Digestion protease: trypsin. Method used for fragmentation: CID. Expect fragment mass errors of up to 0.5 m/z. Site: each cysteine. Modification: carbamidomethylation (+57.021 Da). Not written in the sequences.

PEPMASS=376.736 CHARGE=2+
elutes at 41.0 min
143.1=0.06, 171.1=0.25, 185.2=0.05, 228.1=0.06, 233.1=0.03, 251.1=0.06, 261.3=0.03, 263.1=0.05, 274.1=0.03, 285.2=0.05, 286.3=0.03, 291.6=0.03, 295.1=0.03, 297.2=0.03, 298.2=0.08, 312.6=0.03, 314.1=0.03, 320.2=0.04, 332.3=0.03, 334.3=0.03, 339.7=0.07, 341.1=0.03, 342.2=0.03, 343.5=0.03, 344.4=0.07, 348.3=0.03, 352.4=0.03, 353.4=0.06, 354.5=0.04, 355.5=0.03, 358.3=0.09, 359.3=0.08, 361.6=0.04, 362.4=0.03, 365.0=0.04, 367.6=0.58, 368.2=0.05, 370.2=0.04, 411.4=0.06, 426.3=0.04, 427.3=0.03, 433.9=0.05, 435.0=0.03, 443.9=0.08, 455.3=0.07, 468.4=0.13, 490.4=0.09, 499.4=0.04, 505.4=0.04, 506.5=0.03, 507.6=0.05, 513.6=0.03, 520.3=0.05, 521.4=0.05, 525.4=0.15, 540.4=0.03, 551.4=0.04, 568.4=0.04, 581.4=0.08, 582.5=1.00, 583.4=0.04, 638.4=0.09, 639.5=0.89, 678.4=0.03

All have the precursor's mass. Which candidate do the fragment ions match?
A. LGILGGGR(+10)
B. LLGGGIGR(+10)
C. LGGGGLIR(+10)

Choice C (LGGGGLIR(+10)). The counts of b and y ions that match are 7 for A, 6 for B and 16 for C.

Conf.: 99%
Labelled peaks: 143.1 (a2) | 171.1 (b2) | 185.2 (y1) | 228.1 (b3) | 285.2 (b4) | 298.2 (y2) | 342.2 (b5) | 367.6 (precursor-18^2) | 411.4 (y3) | 455.3 (b6) | 468.4 (y4) | 525.4 (y5) | 568.4 (b7) | 582.5 (y6) | 583.4 (y6 iso1) | 639.5 (y7)